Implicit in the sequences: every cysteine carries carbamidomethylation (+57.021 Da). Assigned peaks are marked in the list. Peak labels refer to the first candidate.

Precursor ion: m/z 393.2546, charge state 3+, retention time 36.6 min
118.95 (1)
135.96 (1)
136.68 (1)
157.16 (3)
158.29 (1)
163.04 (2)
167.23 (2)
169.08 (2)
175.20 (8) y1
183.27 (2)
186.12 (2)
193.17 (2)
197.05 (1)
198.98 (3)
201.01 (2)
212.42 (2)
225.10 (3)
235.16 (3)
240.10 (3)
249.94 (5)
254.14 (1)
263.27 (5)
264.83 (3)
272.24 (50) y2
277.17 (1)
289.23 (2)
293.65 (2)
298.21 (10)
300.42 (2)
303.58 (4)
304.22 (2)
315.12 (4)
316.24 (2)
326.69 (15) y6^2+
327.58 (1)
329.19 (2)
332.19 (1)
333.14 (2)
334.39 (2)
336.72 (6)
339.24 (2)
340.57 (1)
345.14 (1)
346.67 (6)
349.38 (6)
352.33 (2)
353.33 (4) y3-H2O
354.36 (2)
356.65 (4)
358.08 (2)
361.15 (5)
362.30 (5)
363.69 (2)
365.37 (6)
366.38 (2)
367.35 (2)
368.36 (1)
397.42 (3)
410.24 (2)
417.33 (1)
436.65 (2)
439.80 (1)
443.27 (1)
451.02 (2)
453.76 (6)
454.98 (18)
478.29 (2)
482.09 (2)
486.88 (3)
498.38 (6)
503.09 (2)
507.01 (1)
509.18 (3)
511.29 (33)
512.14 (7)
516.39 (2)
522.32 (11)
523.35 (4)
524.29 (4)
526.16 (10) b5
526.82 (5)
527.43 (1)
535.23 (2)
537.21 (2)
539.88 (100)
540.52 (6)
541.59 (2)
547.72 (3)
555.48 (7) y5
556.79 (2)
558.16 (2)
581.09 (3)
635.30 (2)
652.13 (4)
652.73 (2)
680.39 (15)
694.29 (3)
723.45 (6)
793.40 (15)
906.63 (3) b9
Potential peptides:
#1 LKVKGPPSVPR (secure, 98%)
Formula: C54H96N16O13; Mass error: +6.5 ppm; Protein: B-cell linker protein (Blnk, Q9QUN3); Organism: Mus musculus

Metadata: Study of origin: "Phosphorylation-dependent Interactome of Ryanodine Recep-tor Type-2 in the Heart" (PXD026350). Derived from Mus musculus. Recorded for this sample: material: heart ventricle lysate. The protease here was trypsin. Setup: LTQ Orbitrap Discovery, CID. Fragments were measured at unit resolution, so match them within 0.5 m/z.